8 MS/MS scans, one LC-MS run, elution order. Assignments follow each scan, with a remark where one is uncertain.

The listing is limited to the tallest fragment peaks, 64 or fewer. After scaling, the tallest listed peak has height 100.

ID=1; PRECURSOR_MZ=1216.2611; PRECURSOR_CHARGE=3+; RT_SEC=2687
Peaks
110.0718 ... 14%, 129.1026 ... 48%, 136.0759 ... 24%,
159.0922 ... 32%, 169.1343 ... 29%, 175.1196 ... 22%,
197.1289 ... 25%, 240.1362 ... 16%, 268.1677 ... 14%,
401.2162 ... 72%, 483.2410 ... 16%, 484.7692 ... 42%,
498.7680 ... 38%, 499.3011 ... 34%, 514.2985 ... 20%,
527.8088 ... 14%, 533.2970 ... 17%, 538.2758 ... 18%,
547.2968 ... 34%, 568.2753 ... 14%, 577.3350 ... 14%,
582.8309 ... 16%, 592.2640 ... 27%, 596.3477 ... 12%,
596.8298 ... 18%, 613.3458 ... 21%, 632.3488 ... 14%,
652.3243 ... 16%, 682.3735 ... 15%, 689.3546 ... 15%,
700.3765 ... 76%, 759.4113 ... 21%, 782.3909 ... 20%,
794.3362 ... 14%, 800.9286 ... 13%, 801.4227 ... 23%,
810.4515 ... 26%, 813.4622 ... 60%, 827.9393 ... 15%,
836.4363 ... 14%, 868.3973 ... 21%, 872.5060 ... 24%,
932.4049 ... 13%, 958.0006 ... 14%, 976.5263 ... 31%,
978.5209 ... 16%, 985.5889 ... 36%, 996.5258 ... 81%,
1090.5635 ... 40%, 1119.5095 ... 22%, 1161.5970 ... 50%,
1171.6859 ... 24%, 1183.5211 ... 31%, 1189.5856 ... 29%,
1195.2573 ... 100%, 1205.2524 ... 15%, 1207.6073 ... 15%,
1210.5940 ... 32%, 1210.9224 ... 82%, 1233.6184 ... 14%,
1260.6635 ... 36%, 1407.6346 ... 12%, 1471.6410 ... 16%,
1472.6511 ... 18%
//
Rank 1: RVTAPAYLISVAENDAIEYVSNSPM[Oxidation]ASENHPER, fairly high, 90%
PTMs: oxidation on M25; Chemical formula: C156H244N44O55S; Monoisotopic mass: 3645.7369 Da; Cleavages seen: 14 of 32; Observed mass: 3645.761 Da
Matched peaks:
- 110.0718: Imm-H
- 136.0759: Imm-Y
- 175.1196: y1
- 240.1362: internal-APA
- 401.2162: y3
- 527.8088: b10-18(2+)
- 538.2758: y4
- 577.3350: b11-18(2+)
- 592.2640: y10(2+)
- 596.3477: b6
- 613.3458: b12-17(2+)
- 652.3243: y5
- 759.4113: b7
- 800.9286: b15(2+)
- 827.9393: b16-17(2+)
- 836.4363: b16(2+)
- 868.3973: y7
- 872.5060: b8
- 985.5889: b9
- 1171.6859: b11
- 1183.5211: y10
- 1210.5940: parent-17(3+)
- 1210.9224: parent-17(3+) 13C
- 1407.6346: y13-64
- 1471.6410: y13
- 1472.6511: y13 13C

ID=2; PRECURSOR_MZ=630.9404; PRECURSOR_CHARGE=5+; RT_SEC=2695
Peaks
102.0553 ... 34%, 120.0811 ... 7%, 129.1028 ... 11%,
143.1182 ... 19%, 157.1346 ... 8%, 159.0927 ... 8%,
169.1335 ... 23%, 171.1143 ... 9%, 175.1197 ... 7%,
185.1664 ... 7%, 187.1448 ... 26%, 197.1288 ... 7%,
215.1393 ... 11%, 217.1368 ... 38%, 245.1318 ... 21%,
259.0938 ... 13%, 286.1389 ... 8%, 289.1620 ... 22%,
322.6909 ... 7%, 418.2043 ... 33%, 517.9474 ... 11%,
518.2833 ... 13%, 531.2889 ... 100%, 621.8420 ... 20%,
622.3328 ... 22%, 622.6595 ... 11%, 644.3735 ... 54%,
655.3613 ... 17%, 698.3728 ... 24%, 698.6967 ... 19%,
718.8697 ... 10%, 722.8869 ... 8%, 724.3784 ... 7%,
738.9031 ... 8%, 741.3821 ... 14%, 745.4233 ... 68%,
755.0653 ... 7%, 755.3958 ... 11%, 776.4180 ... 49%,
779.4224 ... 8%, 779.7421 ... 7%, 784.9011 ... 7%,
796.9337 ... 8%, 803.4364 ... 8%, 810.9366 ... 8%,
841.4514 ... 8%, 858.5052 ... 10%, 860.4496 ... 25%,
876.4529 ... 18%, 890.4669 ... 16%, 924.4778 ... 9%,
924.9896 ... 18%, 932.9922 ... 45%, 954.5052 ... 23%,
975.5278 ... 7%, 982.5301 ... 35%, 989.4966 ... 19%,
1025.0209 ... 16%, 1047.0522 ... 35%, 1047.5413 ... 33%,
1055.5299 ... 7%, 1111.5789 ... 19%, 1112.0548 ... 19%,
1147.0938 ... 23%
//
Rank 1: LMANQNNTGKKHETLAIVEEALTIIENR, fairly high, 90%
PTMs: none; Chemical formula: C134H228N40O45S; Monoisotopic mass: 3149.6503 Da; Cleavages seen: 13 of 27; Observed mass: 3149.666 Da
Matched peaks:
- 102.0553: Imm-E
- 175.1197: y1
- 187.1448: internal-TL-28
- 197.1288: internal-TL-18
- 215.1393: internal-TL
- 217.1368: a2
- 245.1318: b2
- 259.0938: internal-EE
- 289.1620: y2
- 322.6909: y5(2+)
- 418.2043: y3
- 531.2889: y4
- 622.3328: b17(3+)
- 644.3735: y5
- 655.3613: b18(3+)
- 698.3728: b19(3+)
- 741.3821: b20(3+)
- 745.4233: y6
- 858.5052: y7
- 876.4529: b16(2+)
- 924.4778: b17-17(2+)
- 932.9922: b17(2+)
- 982.5301: b18(2+)
- 1047.0522: b19(2+)
- 1111.5789: b20(2+)
- 1147.0938: b21(2+)

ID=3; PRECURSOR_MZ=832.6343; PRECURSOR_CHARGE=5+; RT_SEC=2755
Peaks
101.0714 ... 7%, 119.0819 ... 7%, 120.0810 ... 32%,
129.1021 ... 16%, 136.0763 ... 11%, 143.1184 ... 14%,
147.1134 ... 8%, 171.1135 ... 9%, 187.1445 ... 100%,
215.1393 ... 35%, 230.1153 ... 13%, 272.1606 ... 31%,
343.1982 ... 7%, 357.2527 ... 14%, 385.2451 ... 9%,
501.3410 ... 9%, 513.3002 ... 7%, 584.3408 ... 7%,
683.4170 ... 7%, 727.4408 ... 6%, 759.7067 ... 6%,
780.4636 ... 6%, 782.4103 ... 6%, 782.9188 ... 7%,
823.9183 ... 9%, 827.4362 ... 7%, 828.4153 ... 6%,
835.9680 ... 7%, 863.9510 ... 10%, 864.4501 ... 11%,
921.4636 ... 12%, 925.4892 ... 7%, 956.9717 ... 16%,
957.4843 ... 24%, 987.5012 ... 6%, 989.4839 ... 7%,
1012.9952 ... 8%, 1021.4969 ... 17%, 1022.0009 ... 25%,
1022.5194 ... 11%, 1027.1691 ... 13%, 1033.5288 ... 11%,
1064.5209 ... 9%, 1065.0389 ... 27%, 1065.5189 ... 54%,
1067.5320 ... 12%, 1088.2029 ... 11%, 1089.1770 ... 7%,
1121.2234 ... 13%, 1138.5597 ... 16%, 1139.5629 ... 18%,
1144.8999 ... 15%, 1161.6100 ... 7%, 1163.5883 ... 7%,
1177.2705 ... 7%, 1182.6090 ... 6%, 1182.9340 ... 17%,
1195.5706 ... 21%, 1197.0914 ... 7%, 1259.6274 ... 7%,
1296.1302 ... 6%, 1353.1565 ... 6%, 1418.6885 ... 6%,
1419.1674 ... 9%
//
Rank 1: TLGITQLAVAINKMDTVNFSEADYNEMKKM[Oxidation]LGDQLLK, low, 55%; or TLGITQLAVAINKMDTVNFSEADYNEM[Oxidation]KKMLGDQLLK, low, 45%
Too few site-determining ions to place the modification firmly.
Observed mass: 4158.135 Da
Matched peaks under the best match:
- 101.0714: Imm-Q
- 120.0810: Imm-F
- 129.1021: y1-18
- 136.0763: Imm-Y
- 143.1184: internal-LG-28
- 147.1134: y1
- 171.1135: internal-LG
- 187.1445: y3(2+)
- 215.1393: b2
- 230.1153: internal-TQ
- 272.1606: b3
- 343.1982: internal-ITQ
- 357.2527: a4
- 385.2451: b4
- 501.3410: y4
- 727.4408: b7
- 780.4636: b8-18
- 782.4103: y13(2+)
- 782.9188: y13(2+) 13C
- 827.4362: b16-17(2+)
- 835.9680: b16(2+)
- 863.9510: y14(2+)
- 864.4501: y14(2+) 13C
- 921.4636: y15(2+)
- 956.9717: y16(2+)
- 1012.9952: y17-17(2+)
- 1021.4969: y17(2+)
- 1022.0009: y17(2+) 13C
- 1033.5288: b28(3+)
- 1064.5209: y27(3+)
- 1088.2029: y28(3+)
- 1121.2234: y29(3+)
- 1138.5597: y19(2+)
- 1144.8999: y30(3+)
- 1182.6090: y31(3+)
- 1182.9340: y31(3+) 13C
- 1195.5706: y20(2+)
- 1353.1565: y23(2+)
- 1418.6885: y24(2+)

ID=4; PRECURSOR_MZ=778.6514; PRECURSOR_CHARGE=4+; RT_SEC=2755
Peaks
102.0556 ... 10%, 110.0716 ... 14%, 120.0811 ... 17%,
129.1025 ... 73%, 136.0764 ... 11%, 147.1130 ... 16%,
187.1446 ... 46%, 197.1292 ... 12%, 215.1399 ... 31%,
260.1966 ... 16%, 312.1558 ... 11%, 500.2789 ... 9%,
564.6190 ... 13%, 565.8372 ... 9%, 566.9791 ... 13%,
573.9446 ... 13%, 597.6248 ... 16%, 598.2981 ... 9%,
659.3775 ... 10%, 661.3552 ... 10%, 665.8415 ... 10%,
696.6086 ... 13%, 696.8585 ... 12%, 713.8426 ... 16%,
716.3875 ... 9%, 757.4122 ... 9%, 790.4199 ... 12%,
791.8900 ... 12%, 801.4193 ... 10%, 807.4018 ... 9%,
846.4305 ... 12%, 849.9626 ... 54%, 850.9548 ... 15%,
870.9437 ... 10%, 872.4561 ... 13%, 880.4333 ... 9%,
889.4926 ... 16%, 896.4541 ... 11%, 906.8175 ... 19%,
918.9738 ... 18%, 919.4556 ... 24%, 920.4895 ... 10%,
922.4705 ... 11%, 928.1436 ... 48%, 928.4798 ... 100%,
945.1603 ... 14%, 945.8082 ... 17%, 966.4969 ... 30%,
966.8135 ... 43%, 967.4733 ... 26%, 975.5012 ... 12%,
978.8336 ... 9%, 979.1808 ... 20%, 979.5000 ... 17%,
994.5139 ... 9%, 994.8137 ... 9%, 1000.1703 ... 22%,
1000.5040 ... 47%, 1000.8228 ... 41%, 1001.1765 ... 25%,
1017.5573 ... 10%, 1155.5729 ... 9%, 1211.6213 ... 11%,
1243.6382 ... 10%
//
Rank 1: ITDPAKLM[Oxidation]EFIEQEEKMLKDM[Oxidation]VAEIK, low, 45%; or ITDPAKLM[Oxidation]EFIEQEEKM[Oxidation]LKDMVAEIK, low, 40%
Too few site-determining ions to place the modification firmly.
Observed mass: 3110.576 Da
Matched peaks under the best match:
- 102.0556: Imm-E
- 120.0811: Imm-F
- 129.1025: y1-18
- 147.1130: y1
- 187.1446: a2
- 197.1292: b2-18
- 215.1399: b2
- 260.1966: y2
- 312.1558: b3-18
- 661.3552: y11(2+)
- 757.4122: y7-64
- 790.4199: y13(2+)
- 918.9738: y15(2+)
- 928.1436: y23(3+)
- 928.4798: y23(3+) 13C
- 966.4969: y24(3+)
- 975.5012: y16(2+)
- 1000.1703: y25(3+)
- 1000.5040: y25(3+) 13C
- 1211.6213: y20-64(2+)
- 1243.6382: y20(2+)

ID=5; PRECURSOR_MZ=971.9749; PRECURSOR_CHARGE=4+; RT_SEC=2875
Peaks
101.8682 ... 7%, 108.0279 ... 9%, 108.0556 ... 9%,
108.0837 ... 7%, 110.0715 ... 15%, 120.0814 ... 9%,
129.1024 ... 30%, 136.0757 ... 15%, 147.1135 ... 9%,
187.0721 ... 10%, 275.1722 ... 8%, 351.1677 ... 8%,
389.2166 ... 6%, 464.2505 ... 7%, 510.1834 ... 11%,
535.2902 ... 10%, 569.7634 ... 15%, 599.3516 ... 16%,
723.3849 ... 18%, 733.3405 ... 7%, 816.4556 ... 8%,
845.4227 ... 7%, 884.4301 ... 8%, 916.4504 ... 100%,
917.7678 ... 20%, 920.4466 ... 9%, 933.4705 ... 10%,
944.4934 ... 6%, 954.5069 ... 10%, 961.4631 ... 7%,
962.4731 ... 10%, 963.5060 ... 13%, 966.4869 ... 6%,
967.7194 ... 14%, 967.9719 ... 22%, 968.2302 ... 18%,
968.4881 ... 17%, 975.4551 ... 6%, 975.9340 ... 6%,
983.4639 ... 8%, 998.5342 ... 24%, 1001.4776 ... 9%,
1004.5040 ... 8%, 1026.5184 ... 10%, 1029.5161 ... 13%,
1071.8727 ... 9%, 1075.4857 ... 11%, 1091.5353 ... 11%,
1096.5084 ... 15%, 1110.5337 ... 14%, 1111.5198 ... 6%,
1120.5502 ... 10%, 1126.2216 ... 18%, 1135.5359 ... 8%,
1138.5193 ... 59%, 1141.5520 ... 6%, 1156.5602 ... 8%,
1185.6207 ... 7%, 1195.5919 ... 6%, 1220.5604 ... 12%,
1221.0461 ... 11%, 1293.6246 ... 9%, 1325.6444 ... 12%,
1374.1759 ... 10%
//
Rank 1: [Gln->pyro-Glu]-QPGEDYKTVHPPLEEMDFVEDYARDLVEPLNGAK, fairly high, 90%
PTMs: cyclisation to pyroglutamate on the N-terminus; Chemical formula: C173H258N42O58S; Monoisotopic mass: 3883.8251 Da; Cleavages seen: 11 of 33; Observed mass: 3883.870 Da
Matched peaks:
- 110.0715: Imm-H
- 120.0814: Imm-F
- 129.1024: y1-18
- 136.0757: Imm-Y
- 147.1135: y1
- 187.0721: internal-GE
- 275.1722: y3
- 389.2166: y4
- 510.1834: b5
- 569.7634: b10(2+)
- 599.3516: y6
- 723.3849: y13(2+)
- 845.4227: y15(2+)
- 916.4504: y24(3+)
- 967.7194: parent-17(4+)
- 967.9719: parent-17(4+) 13C
- 968.2302: parent-17(4+) 13C2
- 968.4881: y17(2+)
- 983.4639: b9-18
- 1091.5353: y19(2+)
- 1138.5193: b10
- 1325.6444: y23(2+)
- 1374.1759: y24(2+)

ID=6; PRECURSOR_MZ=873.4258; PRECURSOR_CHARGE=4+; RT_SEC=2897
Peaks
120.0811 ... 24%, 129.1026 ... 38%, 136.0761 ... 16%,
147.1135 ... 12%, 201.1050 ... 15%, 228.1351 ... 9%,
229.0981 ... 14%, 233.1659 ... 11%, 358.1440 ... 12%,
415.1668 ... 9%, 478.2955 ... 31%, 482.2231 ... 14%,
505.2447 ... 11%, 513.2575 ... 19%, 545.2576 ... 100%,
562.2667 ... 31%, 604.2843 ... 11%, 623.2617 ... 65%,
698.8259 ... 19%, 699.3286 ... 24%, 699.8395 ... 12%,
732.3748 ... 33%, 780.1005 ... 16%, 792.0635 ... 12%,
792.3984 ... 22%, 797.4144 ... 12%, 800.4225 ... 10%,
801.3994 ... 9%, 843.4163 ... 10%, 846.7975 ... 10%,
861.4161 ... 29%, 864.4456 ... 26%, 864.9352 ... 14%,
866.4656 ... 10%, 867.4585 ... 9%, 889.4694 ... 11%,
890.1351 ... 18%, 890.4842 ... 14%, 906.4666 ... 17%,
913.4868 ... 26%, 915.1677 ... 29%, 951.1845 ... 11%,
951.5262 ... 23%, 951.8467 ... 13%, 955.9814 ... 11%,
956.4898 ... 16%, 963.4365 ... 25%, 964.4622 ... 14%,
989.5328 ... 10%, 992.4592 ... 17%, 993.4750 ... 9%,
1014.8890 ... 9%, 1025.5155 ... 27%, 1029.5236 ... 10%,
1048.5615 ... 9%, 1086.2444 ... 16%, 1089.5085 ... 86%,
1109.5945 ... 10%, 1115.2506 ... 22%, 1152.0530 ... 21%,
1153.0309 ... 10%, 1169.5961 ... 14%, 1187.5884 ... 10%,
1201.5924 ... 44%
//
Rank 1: M[Oxidation]FGRDPKDPFSEIFKVFGMGVPMEGLGGPM[Oxidation]GK, fairly high, 90%
PTMs: oxidation on M1 and oxidation on M30; Chemical formula: C157H240N38O44S4; Monoisotopic mass: 3489.6593 Da; Cleavages seen: 13 of 31; Observed mass: 3489.674 Da
Matched peaks:
- 120.0811: Imm-F
- 129.1026: y1-18
- 147.1135: y1
- 228.1351: internal-GLG
- 358.1440: internal-PME
- 415.1668: internal-PMEG
- 482.2231: b8(2+)
- 505.2447: y5
- 513.2575: y11-64(2+)
- 545.2576: y11(2+)
- 562.2667: y6
- 604.2843: b10(2+)
- 623.2617: b5
- 732.3748: y8
- 797.4144: y9-64
- 801.3994: b21(3+)
- 843.4163: y24(3+)
- 861.4161: y9
- 955.9814: b16(2+)
- 956.4898: b16(2+) 13C
- 963.4365: b8
- 992.4592: y10
- 1025.5155: y20-18(2+)
- 1029.5236: b17(2+)
- 1089.5085: y11
- 1152.0530: b20(2+)
- 1201.5924: b21(2+)

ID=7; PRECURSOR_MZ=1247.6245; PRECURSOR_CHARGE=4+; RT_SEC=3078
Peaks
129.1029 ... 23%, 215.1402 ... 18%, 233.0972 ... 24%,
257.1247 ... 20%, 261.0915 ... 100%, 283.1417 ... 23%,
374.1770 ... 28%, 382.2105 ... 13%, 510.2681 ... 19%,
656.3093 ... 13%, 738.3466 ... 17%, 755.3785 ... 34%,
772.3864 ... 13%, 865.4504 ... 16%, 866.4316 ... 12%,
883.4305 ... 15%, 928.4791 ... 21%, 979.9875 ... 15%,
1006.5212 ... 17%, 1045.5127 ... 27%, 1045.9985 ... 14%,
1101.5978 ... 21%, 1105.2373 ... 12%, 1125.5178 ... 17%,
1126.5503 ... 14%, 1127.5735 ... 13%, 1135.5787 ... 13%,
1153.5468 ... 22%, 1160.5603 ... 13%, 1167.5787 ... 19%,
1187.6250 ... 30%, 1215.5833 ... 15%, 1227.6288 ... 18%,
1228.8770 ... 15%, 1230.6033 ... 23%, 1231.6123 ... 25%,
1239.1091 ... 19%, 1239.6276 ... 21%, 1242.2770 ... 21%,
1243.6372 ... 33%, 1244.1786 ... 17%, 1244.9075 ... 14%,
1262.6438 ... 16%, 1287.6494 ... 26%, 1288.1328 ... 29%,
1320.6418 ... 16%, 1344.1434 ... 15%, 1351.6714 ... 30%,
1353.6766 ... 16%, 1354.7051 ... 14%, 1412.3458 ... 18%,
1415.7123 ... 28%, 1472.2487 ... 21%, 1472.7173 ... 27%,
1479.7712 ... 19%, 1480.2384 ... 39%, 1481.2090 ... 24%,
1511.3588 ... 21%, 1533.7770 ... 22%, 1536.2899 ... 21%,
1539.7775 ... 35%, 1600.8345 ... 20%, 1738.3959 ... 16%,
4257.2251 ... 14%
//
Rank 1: MELPANVQNQLM[Oxidation]QFQQLQQQLQMIMYQKQQFETQLKEMEK, fairly high, 90%
PTMs: oxidation on M12; Chemical formula: C216H348N58O67S5; Monoisotopic mass: 4986.4210 Da; Cleavages seen: 12 of 39; Observed mass: 4986.469 Da
Matched peaks:
- 129.1029: y1-18
- 233.0972: a2
- 261.0915: b2
- 283.1417: internal-PAN
- 374.1770: b3
- 382.2105: internal-PANV
- 510.2681: internal-PANVQ
- 656.3093: b6
- 738.3466: b7-17
- 755.3785: b7
- 883.4305: b8
- 1006.5212: y8
- 1125.5178: b10
- 1135.5787: y9
- 1231.6123: parent-64(4+)
- 1287.6494: y20(2+)
- 1351.6714: y21(2+)
- 1415.7123: y22(2+)
- 1536.2899: y24(2+)

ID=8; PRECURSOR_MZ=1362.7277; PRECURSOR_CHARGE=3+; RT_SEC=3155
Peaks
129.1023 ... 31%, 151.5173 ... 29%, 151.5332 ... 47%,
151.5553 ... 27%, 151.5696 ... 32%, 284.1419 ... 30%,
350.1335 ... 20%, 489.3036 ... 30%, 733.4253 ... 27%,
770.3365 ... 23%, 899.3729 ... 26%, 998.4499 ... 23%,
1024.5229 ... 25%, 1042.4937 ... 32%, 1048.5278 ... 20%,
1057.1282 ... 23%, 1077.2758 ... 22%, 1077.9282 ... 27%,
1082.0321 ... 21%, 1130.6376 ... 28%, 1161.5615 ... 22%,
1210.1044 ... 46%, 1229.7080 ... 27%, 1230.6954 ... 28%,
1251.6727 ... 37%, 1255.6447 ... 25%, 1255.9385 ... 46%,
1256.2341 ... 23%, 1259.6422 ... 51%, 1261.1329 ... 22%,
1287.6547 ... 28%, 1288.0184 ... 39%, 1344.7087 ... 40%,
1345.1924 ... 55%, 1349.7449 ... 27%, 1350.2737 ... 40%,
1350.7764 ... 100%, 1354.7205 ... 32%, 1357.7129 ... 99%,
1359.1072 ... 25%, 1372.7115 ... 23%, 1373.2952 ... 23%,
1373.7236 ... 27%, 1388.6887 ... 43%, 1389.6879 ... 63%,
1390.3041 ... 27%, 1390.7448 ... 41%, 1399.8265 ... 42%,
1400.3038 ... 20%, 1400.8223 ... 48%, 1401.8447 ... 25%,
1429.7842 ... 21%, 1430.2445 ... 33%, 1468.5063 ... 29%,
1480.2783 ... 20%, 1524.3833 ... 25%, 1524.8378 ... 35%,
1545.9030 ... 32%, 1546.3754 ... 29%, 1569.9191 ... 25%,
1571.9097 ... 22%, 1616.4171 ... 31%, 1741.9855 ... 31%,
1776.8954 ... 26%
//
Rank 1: GYEEKYEVYKVPFTEIANKEVGLGIVANIVMLGALTK, fairly high, 90%
PTMs: none; Chemical formula: C189H301N43O55S; Monoisotopic mass: 4085.1799 Da; Cleavages seen: 12 of 36; Observed mass: 4085.161 Da
Matched peaks:
- 129.1023: y1-18
- 350.1335: b3
- 489.3036: y5
- 733.4253: y7
- 770.3365: b6
- 899.3729: b7
- 998.4499: b8
- 1229.7080: y12
- 1287.6547: b22(2+)
- 1349.7449: y26(2+)
- 1372.7115: b24(2+)
- 1388.6887: b11
- 1389.6879: b11 13C
- 1390.3041: y27-18(2+)
- 1399.8265: y14
- 1400.8223: y14 13C
- 1569.9191: y16

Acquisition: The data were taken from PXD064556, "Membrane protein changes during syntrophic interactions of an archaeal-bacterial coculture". The study covers Nitratidesulfovibrio vulgaris str. Hildenborough and Methanococcus maripaludis S2. Conditions of this sample: treatment: monoculture; material: whole cells; medium: CCMA medium, anaerobic, 37 °C; time: stationary phase. The protein sample was treated with trypsin for digestion. Precursors were fragmented using HCD; instrument: Orbitrap Exploris 480.